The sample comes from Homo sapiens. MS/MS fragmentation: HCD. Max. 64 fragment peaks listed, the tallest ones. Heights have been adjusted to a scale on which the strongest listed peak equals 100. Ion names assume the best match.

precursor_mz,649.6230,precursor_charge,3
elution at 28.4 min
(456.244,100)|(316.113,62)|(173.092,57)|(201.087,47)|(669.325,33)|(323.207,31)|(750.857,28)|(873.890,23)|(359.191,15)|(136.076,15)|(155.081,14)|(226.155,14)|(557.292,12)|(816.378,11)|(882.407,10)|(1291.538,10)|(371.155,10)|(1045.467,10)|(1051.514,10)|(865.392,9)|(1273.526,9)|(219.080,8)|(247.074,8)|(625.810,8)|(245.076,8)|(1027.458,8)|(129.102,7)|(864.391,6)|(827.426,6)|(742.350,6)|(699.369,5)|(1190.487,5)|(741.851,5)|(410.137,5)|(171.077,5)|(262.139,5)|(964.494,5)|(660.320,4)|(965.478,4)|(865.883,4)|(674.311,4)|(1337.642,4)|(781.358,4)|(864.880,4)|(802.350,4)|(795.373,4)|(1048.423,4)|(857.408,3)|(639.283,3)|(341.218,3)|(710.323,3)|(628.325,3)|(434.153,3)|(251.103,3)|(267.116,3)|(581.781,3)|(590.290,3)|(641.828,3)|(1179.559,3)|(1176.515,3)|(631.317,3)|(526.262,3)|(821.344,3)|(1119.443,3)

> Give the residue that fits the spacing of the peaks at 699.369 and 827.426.
A residue mass of 128.059, that of glutamine (Q), matches the observed gap of 128.057.

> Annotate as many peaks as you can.
136.076: immonium Y; 173.092: a2; 201.087: b2; 219.080: internal DM-CO; 226.155: internal PK; 245.076: internal ED; 247.074: internal DM; 251.103: internal YS; 262.139: y2; 316.113: b3; 323.207: internal PPK; 359.191: y3; 410.137: internal DMY; 456.244: y4; 526.262: y10^2; 557.292: y5; 581.781: y11-NH3^2; 590.290: y11^2; 625.810: y12^2; 628.325: y6; 660.320: y13-H2O^2; 669.325: y13^2; 699.369: y7; 741.851: y14-H2O^2; 742.350: y14-NH3^2; 750.857: y14^2; 816.378: y15^2; 827.426: y8; 864.880: y16-H2O^2; 873.890: y16^2; 1051.514: y10; 1337.642: y13

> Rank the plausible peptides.
AEDMYSAQSHQAATPPKD - near certain, 99%

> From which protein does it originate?
G-protein coupled receptor family C group 5 member C (GPRC5C, Q9NQ84), residues 410 to 427.

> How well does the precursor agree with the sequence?
Calculated m/z: 649.6231; error: -0.2 ppm.

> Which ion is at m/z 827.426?
m/z 827.426 is due to y8, that is, the last 8 residues (QAATPPKD), charge 1+.

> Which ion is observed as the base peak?
That peak, m/z 456.244, is y4: the last 4 residues (PPKD), charge 1+.